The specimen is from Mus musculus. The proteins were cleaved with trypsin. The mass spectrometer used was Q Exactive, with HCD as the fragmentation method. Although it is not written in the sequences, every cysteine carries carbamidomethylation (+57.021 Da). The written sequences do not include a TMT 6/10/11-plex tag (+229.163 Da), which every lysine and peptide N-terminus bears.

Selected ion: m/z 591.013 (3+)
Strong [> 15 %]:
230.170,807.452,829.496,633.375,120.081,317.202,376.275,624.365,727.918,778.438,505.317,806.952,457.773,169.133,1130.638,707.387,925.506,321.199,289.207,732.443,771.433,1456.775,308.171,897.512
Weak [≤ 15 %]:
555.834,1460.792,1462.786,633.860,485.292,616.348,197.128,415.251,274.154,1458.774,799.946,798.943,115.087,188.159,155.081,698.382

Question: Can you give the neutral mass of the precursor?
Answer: The calculation (m/z − 1.00728) × 3 returns 1770.017 Da.

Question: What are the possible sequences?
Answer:
- SPARPGFPVQEK	0.99

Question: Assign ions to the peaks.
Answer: [(120.08, "imm. F"), (155.08, "internal PG"), (169.13, "internal PV-CO"), (197.13, "internal PV"), (230.17, "intact tag"), (289.21, "a1"), (317.20, "b1"), (321.20, "b4++"), (376.28, "y1"), (415.25, "y5++"), (485.29, "b3"), (505.32, "y2"), (616.35, "y3-NH3"), (624.37, "b4-NH3"), (633.38, "y3"), (633.86, "b10++"), (698.38, "b11++"), (727.92, "y11++"), (732.44, "y4"), (778.44, "b6-NH3"), (829.50, "y5"), (925.51, "b7-NH3"), (1130.64, "y8")]

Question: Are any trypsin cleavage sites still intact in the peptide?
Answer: It has none.